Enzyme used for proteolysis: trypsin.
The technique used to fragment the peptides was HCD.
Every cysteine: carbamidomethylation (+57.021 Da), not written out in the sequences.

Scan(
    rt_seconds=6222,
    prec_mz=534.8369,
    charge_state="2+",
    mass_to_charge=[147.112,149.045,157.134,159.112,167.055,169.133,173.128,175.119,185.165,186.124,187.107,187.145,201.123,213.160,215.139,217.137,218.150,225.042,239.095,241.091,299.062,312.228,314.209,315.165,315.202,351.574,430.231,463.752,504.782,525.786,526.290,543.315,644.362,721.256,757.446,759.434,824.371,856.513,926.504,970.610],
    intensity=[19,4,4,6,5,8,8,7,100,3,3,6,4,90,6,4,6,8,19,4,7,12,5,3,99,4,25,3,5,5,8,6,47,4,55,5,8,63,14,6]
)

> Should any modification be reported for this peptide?
No, none.

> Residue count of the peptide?
A total of 10 residues.

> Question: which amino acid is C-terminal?
It is lysine (K).

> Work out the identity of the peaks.
147.112 is y1+; 218.150 is y2+; 315.202 is y3+; 430.231 is y4+; 543.315 is y5+; 644.362 is y6+; 757.446 is y7+; 856.513 is y8+; 213.160 is b2+; 312.228 is b3+; 201.123 is y2-NH3+; 526.290 is y5-NH3+; 185.165 is a2+; 187.145 is int(LT-CO); 215.139 is int(LT); 314.209 is int(VLT)

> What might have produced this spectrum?
VLVLTIDPAK
How sure: 0.99

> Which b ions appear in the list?
b2 and b3.